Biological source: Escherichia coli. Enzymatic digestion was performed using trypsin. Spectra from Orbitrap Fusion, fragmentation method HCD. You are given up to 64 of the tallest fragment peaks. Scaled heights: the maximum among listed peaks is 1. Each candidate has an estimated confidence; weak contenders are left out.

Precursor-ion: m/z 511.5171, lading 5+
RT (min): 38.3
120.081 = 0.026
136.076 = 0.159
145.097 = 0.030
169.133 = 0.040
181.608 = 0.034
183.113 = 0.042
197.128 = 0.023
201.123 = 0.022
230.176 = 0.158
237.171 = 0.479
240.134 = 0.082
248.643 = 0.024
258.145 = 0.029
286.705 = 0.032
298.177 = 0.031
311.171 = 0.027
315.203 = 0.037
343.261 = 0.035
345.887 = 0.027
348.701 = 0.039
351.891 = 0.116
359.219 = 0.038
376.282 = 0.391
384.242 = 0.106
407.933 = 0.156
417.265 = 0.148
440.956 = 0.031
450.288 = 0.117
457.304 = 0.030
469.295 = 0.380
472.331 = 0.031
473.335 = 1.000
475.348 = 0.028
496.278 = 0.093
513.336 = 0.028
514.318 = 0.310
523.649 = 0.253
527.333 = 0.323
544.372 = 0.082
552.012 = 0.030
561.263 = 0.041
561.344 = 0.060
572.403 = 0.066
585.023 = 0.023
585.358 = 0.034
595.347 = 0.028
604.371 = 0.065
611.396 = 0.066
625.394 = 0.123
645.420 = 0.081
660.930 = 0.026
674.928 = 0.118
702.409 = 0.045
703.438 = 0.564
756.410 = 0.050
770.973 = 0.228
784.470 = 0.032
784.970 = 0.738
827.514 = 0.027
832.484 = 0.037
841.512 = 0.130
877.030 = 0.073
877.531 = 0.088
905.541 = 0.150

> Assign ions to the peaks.
y1 +K[TMT6plex] 376.282, y2 +P 473.335, y2++ 237.171, y3 +A 544.372, y4 +T 645.420, b1 +[TMT6plex]-E 359.219, b2 +H 496.278, b2++ 248.643, b3 +V 595.347, b3++ 298.177, b4++ +T 348.701, b5++ +K[TMT6plex] 527.333, b5+++ 351.891, b6+++ +P 384.242, b7++ +V 625.394, b7+++ 417.265, b8++ +V 674.928, b8+++ 450.288, b9++ +G 703.438, b9+++ 469.295, b10++ +Y 784.970, b10+++ 523.649, b11++ +I 841.512, b11+++ 561.344, b12++ +A 877.030, b12+++ 585.023, b13++ +G 905.541, internal-PV-CO 169.133, internal-VT-H2O 183.113, internal-PV 197.128, internal-VT 201.123, immonium Y 136.076, b12+++ isotope 585.358, b12++ isotope 877.531

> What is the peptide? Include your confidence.
[TMT6plex]-EHVTK[TMT6plex]PVVGYIAGVTAPK[TMT6plex] (99%)

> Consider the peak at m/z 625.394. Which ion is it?
The m/z 625.394 peak is b7++, meaning the first 7 residues (EHVTKPV), charge 2+.